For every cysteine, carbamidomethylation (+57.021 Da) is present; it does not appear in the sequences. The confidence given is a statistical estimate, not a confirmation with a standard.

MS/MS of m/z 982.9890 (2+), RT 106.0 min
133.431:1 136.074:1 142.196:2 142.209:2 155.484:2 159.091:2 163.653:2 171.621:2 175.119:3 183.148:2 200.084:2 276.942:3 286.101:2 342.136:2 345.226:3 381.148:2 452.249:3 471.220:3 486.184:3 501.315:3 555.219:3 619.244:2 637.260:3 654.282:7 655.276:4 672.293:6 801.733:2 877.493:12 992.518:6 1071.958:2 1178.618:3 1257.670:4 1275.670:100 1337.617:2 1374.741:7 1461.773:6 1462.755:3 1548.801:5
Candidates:
1. GSGSQSSVPSVDQFTGVGIR: secure, 99%
PTMs: none | Formula: C82H133N25O31 | Share of listed intensity explained: 71% | Bond coverage: 10 of 19 | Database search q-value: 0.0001 | From protein: Structural maintenance of chromosomes protein 3 (SMC3, Q9UQE7) | Residues: 1080-1099 | Species: Homo sapiens | Measured neutral mass: 1963.963 Da | Residues the ladder does not order: G1-Q5, S10-V11, Q13-T15, G16-V17, G18-I19
Peak identities: [(175.119, "y(1)"), (345.226, "y(3)"), (501.315, "y(5)"), (672.293, "b(8)-H2O"), (877.493, "y(8)"), (992.518, "y(9)"), (1178.618, "y(11)"), (1257.670, "y(12)-H2O"), (1275.670, "y(12)"), (1374.741, "y(13)"), (1461.773, "y(14)"), (1548.801, "y(15)")]

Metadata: Species sampled: Homo sapiens. Experimental condition: strain: HEK293T; material: cells; genotype: 3x-FLAG empty vector; treatment: anti-FLAG pull-down; extract: anti-FLAG immunoprecipitation. The proteins had been digested by trypsin. Instrument used: Orbitrap Fusion. Fragmentation used: HCD.